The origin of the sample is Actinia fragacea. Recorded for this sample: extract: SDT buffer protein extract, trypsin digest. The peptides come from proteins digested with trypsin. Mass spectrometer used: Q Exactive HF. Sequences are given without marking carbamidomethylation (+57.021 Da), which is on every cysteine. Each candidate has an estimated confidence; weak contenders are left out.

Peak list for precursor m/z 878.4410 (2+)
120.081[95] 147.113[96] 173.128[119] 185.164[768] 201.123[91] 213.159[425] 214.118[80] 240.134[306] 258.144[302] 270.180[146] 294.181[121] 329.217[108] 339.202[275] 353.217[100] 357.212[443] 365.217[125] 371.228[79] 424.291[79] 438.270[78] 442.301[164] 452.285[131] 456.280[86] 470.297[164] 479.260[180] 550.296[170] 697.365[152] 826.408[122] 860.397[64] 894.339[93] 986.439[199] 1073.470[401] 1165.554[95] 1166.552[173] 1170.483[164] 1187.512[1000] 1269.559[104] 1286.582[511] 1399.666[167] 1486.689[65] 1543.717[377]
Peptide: IIGTLANSCEFANAFK (75%) / IIGTALNSCEFANAFK (25%)
Two adjacent residues could be the other way round.
Neutral mass: 1754.867 Da
Peak assignments (best match): 120.08 -> immonium F, 147.11 -> y1, 294.18 -> y2, 365.22 -> y3, 479.26 -> y4, 550.30 -> y5, 697.37 -> y6, 826.41 -> y7, 986.44 -> y8, 1073.47 -> y9, 1170.48 -> y10-NH3, 1187.51 -> y10